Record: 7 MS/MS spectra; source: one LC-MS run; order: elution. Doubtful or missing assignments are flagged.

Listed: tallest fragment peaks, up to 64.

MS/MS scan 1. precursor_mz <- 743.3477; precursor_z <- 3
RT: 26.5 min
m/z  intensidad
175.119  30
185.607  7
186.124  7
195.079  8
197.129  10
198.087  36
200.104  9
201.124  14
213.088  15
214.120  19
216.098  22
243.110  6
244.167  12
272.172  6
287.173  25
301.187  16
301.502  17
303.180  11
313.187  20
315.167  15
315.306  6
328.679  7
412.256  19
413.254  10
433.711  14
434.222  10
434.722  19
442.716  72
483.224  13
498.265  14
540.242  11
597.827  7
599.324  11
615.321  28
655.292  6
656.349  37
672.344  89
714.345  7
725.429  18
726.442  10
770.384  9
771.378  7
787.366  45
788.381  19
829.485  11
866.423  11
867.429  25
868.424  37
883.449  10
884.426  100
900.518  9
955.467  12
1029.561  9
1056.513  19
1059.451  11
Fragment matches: 175.119 y1, 198.087 b3-H2O, 216.098 b3, 287.173 a4, 315.167 b4, 433.711 y8-H2O^2, 442.716 y8^2, 540.242 b6-NH3, 787.366 y7, 866.423 y8-H2O, 884.426 y8, 955.467 y9, 1056.513 y10, 1059.451 b12
Shortlist: {"GSAVNQDGASN(deam)GLTAPNGPSQER": "65%", "GSAVN(deam)QDGASNGLTAPNGPSQER": "15%"}
Observed mass: 2227.021 Da

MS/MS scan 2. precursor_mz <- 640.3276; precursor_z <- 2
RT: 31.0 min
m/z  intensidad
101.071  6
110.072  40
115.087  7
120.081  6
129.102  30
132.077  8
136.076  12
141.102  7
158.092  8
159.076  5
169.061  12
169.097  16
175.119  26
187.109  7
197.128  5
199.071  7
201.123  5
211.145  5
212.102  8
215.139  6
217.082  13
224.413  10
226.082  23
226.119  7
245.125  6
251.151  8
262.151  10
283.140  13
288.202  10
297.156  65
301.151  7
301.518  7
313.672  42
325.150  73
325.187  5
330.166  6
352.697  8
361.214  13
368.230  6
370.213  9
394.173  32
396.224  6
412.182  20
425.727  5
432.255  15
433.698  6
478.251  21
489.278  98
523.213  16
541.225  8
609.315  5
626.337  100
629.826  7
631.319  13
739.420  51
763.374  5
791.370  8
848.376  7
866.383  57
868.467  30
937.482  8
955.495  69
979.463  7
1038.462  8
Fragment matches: 110.072 immonium H, 158.092 y1-NH3, 169.061 b2, 169.097 internal-VS-H2O, 175.119 y1, 187.109 internal-VS, 199.071 internal-SE-H2O, 217.082 internal-SE, 226.082 b3, 245.125 y2-NH3, 251.151 internal-LH, 262.151 y2, 297.156 a4, 313.672 y6^2, 325.150 b4, 330.166 internal-SEL, 370.213 y7^2, 394.173 b5-H2O, 412.182 b5, 425.727 y8-H2O^2, 432.255 y4, 478.251 y9^2, 489.278 y5, 523.213 b6-H2O, 541.225 b6, 609.315 y6-NH3, 626.337 y6, 631.319 precursor-H2O^2, 739.420 y7, 763.374 a8, 791.370 b8, 868.467 y8, 937.482 y9-H2O, 955.495 y9
Shortlist: {"AN(-nh3)GVSELHGAVSR": "75%"}
Observed mass: 1278.641 Da

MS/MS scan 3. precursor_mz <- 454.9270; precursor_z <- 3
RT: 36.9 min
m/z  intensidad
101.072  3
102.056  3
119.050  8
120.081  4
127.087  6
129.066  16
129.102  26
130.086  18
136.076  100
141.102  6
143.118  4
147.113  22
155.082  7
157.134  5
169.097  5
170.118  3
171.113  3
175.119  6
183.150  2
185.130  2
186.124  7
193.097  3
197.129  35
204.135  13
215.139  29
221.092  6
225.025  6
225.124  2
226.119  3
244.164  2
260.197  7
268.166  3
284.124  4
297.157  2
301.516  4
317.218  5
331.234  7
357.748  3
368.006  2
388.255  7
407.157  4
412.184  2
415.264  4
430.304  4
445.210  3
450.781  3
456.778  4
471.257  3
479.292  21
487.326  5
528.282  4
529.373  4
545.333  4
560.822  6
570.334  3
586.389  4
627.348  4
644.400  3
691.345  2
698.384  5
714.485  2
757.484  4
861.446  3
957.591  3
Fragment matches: 101.072 internal-GA-CO, 102.056 a1, 129.066 internal-GA, 129.102 y1-H2O, 130.086 y1-NH3, 136.076 immonium Y, 143.118 internal-VA-CO, 147.113 y1, 157.134 internal-AL-CO, 171.113 internal-VA, 185.130 internal-AL, 193.097 internal-YG-CO, 215.139 a2, 221.092 internal-YG, 225.124 b2-H2O, 260.197 y2, 331.234 y3, 357.748 y6^2, 407.157 internal-YGAD, 415.264 y7^2, 430.304 y4, 445.210 b4-H2O, 450.781 y8^2, 471.257 internal-ADK(cam)V, 479.292 y9^2, 529.373 y5, 560.822 y10^2, 714.485 y6
Shortlist: {"EIYGADK(cam)VVALK": "75%"}
Observed mass: 1361.759 Da

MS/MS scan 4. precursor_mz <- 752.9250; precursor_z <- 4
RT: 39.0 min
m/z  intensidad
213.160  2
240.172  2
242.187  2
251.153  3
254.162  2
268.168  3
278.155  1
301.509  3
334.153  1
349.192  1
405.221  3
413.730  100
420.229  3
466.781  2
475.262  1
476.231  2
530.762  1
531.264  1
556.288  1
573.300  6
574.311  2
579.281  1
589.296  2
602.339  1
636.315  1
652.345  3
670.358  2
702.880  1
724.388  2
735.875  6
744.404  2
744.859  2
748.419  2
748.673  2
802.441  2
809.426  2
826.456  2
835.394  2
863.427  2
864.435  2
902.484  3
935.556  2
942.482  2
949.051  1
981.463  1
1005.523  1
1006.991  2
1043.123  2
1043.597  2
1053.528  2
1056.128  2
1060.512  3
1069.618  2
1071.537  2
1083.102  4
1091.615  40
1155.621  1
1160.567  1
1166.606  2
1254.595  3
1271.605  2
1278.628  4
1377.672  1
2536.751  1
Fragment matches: 213.160 internal-LV, 254.162 internal-RP, 405.221 y7-NH3^2, 413.730 y7^2, 466.781 b8^2, 573.300 y5, 652.345 internal-PRPTAE, 748.419 precursor-NH3^4, 748.673 precursor-NH3^4 isotope, 826.456 y7, 949.051 b19^2, 1083.102 b22-NH3^2, 1091.615 b22^2
Shortlist: {"RLQLAGHRPLALVGGATGQIGDPRPTAER via the M+1 peak": "60%"}
Observed mass: 3007.671 Da (M+1 peak)

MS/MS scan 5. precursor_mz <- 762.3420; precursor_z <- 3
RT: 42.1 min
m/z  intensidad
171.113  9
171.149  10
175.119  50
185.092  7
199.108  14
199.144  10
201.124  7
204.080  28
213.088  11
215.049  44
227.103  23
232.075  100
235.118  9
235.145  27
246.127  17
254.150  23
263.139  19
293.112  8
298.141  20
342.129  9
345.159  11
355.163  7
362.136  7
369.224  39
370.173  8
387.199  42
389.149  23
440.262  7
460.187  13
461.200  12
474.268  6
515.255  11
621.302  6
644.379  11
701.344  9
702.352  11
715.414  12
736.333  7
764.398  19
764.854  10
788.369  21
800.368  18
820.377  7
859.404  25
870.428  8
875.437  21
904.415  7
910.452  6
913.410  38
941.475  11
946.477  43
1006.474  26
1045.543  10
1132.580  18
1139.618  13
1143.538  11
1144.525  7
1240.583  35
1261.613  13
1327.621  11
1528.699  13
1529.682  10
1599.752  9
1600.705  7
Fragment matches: 175.119 y1, 185.092 internal-SP, 199.108 internal-PE-CO, 204.080 a2, 213.088 internal-N(deam)P, 227.103 internal-PE, 232.075 b2, 235.118 internal-PH, 298.141 internal-PEA, 342.129 internal-N(deam)PE, 345.159 b3, 355.163 internal-PEAG, 370.173 y3-NH3, 387.199 y3, 389.149 internal-C(cam)LN(deam), 460.187 b4, 515.255 y4, 701.344 y5, 736.333 y13^2, 764.854 y14^2, 788.369 y6, 800.368 y15^2, 859.404 y7, 904.415 y17-H2O^2, 913.410 y17^2, 1006.474 y8, 1143.538 y9, 1240.583 y10, 1327.621 y11, 1528.699 y14, 1599.752 y15
Shortlist: {"AC(cam)LN(deam)PEAGGSSPHFASWQPDR": "90%"}
Error: +3.3 ppm | Observed mass: 2284.004 Da

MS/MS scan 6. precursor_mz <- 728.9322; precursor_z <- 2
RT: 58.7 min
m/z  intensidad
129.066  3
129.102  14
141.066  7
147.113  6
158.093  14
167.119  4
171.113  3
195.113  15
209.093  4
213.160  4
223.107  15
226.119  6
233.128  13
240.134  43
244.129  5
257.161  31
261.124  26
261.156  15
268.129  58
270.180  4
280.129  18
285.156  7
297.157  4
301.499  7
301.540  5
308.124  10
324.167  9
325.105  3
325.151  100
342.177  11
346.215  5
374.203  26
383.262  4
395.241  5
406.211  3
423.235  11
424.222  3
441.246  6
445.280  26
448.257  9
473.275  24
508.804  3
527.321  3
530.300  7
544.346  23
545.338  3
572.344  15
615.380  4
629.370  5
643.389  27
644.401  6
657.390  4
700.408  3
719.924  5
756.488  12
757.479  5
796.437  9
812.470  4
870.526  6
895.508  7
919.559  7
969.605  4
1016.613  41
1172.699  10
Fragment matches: none
Shortlist: not identified
Observed mass: 1455.850 Da

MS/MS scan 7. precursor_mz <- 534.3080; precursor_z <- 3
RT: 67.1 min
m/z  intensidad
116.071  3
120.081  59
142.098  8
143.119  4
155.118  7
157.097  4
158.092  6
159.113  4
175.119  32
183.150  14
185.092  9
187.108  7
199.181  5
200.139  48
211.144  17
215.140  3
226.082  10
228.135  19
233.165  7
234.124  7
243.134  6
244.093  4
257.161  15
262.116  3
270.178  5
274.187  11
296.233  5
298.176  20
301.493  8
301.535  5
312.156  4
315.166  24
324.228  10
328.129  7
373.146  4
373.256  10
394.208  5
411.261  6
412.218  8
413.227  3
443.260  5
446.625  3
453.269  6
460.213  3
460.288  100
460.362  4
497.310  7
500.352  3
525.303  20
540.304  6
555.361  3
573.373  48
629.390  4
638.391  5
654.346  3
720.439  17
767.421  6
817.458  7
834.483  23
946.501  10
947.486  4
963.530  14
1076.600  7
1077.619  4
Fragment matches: 120.081 immonium F, 157.097 internal-SP-CO, 158.092 y1-NH3, 159.113 internal-VS-CO, 175.119 y1, 183.150 internal-PL-CO, 185.092 internal-SP, 187.108 internal-VS, 200.139 a2, 211.144 internal-PL, 215.140 internal-IE-CO, 226.082 internal-EN-H2O, 228.135 b2, 234.124 internal-NF-CO, 243.134 internal-IE, 244.093 internal-EN, 257.161 y2-NH3, 262.116 internal-NF, 274.187 y2, 298.176 internal-SPL, 315.166 b3, 324.228 internal-PLI, 373.256 y3, 394.208 b4-H2O, 411.261 internal-SPLI, 412.218 b4, 443.260 y4-NH3, 453.269 internal-PLIE, 460.288 y4, 497.310 a5, 525.303 b5, 555.361 y5-H2O, 573.373 y5, 638.391 b6, 720.439 y6, 767.421 b7, 817.458 y7-NH3, 834.483 y7, 946.501 y8-NH3, 963.530 y8, 1076.600 y9
Shortlist: {"(cam)-AVSPLIENFLSVVR": "75%"}
Observed mass: 1599.902 Da

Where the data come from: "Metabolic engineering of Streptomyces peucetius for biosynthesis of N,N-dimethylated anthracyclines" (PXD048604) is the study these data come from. Sample: Streptomyces peucetius subsp. caesius. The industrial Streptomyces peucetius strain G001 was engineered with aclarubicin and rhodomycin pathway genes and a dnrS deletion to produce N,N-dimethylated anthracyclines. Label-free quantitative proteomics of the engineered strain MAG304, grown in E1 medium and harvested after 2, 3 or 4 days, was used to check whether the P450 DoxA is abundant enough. Proteins were subjected to digestion with trypsin. Spectra were acquired by HCD fragmentation; the instrument was Q Exactive HF.